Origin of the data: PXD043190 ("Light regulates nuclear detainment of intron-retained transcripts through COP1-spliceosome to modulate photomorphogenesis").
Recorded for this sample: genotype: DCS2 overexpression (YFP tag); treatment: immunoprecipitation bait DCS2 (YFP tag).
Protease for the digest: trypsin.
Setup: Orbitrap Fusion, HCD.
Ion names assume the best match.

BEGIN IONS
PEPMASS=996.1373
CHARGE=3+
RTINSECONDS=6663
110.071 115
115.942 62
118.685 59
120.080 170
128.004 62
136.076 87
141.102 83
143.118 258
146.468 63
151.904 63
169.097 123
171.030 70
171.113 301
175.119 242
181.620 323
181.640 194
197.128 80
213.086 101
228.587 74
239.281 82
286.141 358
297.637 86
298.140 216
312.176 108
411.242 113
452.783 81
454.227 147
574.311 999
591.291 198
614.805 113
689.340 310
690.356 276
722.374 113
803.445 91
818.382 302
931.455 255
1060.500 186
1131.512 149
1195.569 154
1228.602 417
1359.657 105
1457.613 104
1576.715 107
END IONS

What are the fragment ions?
110.071 immonium H, 120.080 immonium F, 136.076 immonium Y, 141.102 internal-PA-CO, 143.118 a(2), 169.097 internal-PA, 171.113 b(2), 175.119 y(1), 213.086 internal-PD, 286.141 b(3), 298.140 internal-PAE, 312.176 y(2), 411.242 y(3), 454.227 internal-PDIQ, 574.311 y(4), 591.291 internal-PDIQH, 614.805 y(10)(2+), 689.340 y(5), 690.356 internal-PDIQHV, 818.382 y(6), 931.455 y(7), 1060.500 y(8), 1228.602 y(10), 1359.657 y(11), 1457.613 y(12)-NH3

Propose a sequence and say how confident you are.
  GLDFPDIQHVINYDMPAEIEN(deam)YVHR (0.99)

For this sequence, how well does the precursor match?
We calculate m/z 996.1395, so the error is -2.2 ppm.